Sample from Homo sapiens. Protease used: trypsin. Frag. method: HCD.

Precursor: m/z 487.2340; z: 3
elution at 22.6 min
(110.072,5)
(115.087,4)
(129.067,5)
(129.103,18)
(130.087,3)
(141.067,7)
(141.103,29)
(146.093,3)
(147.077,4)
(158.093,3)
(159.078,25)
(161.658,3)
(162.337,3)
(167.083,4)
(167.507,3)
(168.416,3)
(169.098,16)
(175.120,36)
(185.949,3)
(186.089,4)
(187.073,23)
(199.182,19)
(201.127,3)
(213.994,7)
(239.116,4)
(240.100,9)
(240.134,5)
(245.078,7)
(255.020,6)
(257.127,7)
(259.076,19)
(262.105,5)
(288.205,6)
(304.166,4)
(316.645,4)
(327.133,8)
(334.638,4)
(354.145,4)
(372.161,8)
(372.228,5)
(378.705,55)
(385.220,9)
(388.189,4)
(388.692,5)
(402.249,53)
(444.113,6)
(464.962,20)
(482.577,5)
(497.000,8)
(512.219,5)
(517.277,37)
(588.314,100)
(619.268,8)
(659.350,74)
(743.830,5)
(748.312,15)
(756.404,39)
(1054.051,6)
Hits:
  DAQQSSSPAADNLR (0.99)
PTMs: none
Error: +7.0 ppm
Intensity explained: 67%
Cleavages seen: 8 of 13
Protein's organism: Homo sapiens
Neutral mass: 1458.680 Da
Interpreted peaks:
(110.072,5) [n/a]
(115.087,4) [n/a]
(129.067,5) [n/a]
(129.103,18) [n/a]
(130.087,3) [n/a]
(141.067,7) [n/a]
(141.103,29) [internal PA-CO]
(146.093,3) [n/a]
(147.077,4) [n/a]
(158.093,3) [y1-NH3]
(159.078,25) [a2]
(161.658,3) [n/a]
(162.337,3) [n/a]
(167.083,4) [n/a]
(167.507,3) [n/a]
(168.416,3) [n/a]
(169.098,16) [internal PA]
(175.120,36) [y1]
(185.949,3) [n/a]
(186.089,4) [n/a]
(187.073,23) [b2]
(199.182,19) [n/a]
(201.127,3) [n/a]
(213.994,7) [n/a]
(239.116,4) [n/a]
(240.100,9) [n/a]
(240.134,5) [internal PAA]
(245.078,7) [n/a]
(255.020,6) [n/a]
(257.127,7) [internal QQ]
(259.076,19) [n/a]
(262.105,5) [internal SSS]
(288.205,6) [y2]
(304.166,4) [n/a]
(316.645,4) [n/a]
(327.133,8) [n/a]
(334.638,4) [n/a]
(354.145,4) [n/a]
(372.161,8) [n/a]
(372.228,5) [n/a]
(378.705,55) [y7(2+)]
(385.220,9) [y3-NH3]
(388.189,4) [n/a]
(388.692,5) [n/a]
(402.249,53) [y3]
(444.113,6) [n/a]
(464.962,20) [n/a]
(482.577,5) [n/a]
(497.000,8) [n/a]
(512.219,5) [b5-H2O]
(517.277,37) [y4]
(588.314,100) [y5]
(619.268,8) [n/a]
(659.350,74) [y6]
(743.830,5) [n/a]
(748.312,15) [n/a]
(756.404,39) [y7]
(1054.051,6) [n/a]